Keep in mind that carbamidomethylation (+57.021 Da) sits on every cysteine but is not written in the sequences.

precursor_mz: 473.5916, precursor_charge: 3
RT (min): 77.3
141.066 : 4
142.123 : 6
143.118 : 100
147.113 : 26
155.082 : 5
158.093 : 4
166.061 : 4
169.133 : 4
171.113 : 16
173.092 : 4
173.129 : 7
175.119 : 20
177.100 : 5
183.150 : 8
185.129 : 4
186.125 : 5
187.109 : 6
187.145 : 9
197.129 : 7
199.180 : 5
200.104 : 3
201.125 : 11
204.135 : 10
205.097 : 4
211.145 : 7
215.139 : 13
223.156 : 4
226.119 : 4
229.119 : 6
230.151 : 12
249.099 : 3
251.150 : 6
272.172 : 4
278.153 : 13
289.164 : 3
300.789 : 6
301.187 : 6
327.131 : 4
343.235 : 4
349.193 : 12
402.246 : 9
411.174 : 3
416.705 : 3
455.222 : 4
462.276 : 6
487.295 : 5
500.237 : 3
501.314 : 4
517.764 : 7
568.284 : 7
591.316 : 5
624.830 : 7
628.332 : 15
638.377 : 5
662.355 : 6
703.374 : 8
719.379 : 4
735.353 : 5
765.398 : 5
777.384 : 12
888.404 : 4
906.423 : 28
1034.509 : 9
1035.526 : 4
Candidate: GILTKEDAELAMK (confidence 99%)
PTMs: none | Formula: C61H107N15O21S | Error: +3.0 ppm | Cleavages seen: 11 of 12
Labelled peaks:
141.066 : 4 = ?
142.123 : 6 = ?
143.118 : 100 = a2
147.113 : 26 = y1
155.082 : 5 = ?
158.093 : 4 = ?
166.061 : 4 = ?
169.133 : 4 = ?
171.113 : 16 = b2
173.092 : 4 = ?
173.129 : 7 = ?
175.119 : 20 = ?
177.100 : 5 = ?
183.150 : 8 = ?
185.129 : 4 = internal-LA
186.125 : 5 = ?
187.109 : 6 = ?
187.145 : 9 = internal-LT-28
197.129 : 7 = internal-LT-18
199.180 : 5 = ?
200.104 : 3 = ?
201.125 : 11 = ?
204.135 : 10 = ?
205.097 : 4 = ?
211.145 : 7 = ?
215.139 : 13 = internal-LT
223.156 : 4 = ?
226.119 : 4 = ?
229.119 : 6 = ?
230.151 : 12 = internal-TK
249.099 : 3 = ?
251.150 : 6 = ?
272.172 : 4 = ?
278.153 : 13 = y2
289.164 : 3 = ?
300.789 : 6 = ?
301.187 : 6 = ?
327.131 : 4 = ?
343.235 : 4 = internal-LTK
349.193 : 12 = y3
402.246 : 9 = ?
411.174 : 3 = ?
416.705 : 3 = ?
455.222 : 4 = ?
462.276 : 6 = y4
487.295 : 5 = ?
500.237 : 3 = ?
501.314 : 4 = ?
517.764 : 7 = y9^2
568.284 : 7 = y10^2
591.316 : 5 = y5
624.830 : 7 = y11^2
628.332 : 15 = ?
638.377 : 5 = ?
662.355 : 6 = y6
703.374 : 8 = ?
719.379 : 4 = ?
735.353 : 5 = ?
765.398 : 5 = ?
777.384 : 12 = y7
888.404 : 4 = y8-18
906.423 : 28 = y8
1034.509 : 9 = y9
1035.526 : 4 = ?
Probably co-isolated: M(+15.99)GAQSVYHLHIHVLGGR/4 at m/z 473.50, with y1 at 175.119, y3 at 289.164, y4 at 402.246, y5 at 501.314, y6 at 638.377

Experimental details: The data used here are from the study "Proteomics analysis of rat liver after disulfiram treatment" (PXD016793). This one is from Rattus norvegicus. The sample: strain: Sprague-Dawley; material: liver; treatment: none (standard diet alone); dose: 0 mg/kg body weight; medium: standard diet; time: 12 weeks. Cleavage enzyme: trypsin. The instrument was Q Exactive, and the fragmentation method was HCD.